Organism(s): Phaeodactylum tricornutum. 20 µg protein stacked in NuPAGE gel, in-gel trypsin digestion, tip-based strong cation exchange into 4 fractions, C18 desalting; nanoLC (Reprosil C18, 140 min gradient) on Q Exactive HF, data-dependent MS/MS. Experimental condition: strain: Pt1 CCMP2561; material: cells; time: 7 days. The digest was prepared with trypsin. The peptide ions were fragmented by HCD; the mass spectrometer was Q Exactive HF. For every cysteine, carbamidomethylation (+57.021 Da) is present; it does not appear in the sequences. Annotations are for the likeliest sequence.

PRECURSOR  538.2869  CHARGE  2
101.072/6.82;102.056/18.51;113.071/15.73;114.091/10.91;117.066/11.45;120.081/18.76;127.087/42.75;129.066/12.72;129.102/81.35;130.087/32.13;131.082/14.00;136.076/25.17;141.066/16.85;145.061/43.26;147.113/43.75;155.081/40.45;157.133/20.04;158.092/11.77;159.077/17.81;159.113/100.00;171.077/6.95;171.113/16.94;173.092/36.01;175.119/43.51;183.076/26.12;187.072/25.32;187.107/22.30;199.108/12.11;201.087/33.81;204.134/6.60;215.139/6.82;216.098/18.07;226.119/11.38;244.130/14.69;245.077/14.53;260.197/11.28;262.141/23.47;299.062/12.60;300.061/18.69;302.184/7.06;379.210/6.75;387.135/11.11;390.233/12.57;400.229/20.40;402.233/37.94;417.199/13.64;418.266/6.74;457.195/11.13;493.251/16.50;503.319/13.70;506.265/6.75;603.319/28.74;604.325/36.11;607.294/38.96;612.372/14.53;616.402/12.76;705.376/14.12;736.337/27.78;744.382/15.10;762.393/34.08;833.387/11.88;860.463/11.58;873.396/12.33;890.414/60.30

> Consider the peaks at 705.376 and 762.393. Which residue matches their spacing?
A residue mass of 57.021, that of glycine (G), matches the observed gap of 57.017.

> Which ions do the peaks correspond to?
102.056 [a1], 129.102 [y1-H2O], 130.087 [y1-NH3], 147.113 [y1], 173.092 [a2], 183.076 [b2-H2O], 201.087 [b2], 216.098 [internal GTG], 260.197 [y2], 418.266 [y4], 604.325 [y6], 705.376 [y7], 744.382 [y8-H2O], 762.393 [y8]

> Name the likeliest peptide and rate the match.
EALGTGEGTLK
Match probability: 99%

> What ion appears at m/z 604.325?
Ion y6 is the peak at m/z 604.325: the last 6 residues (GEGTLK), charge 1+.

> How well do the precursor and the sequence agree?
With a calculated m/z of 538.2851, the error comes to +3.3 ppm.

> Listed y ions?
y1, y2, y4, y6, y7 and y8.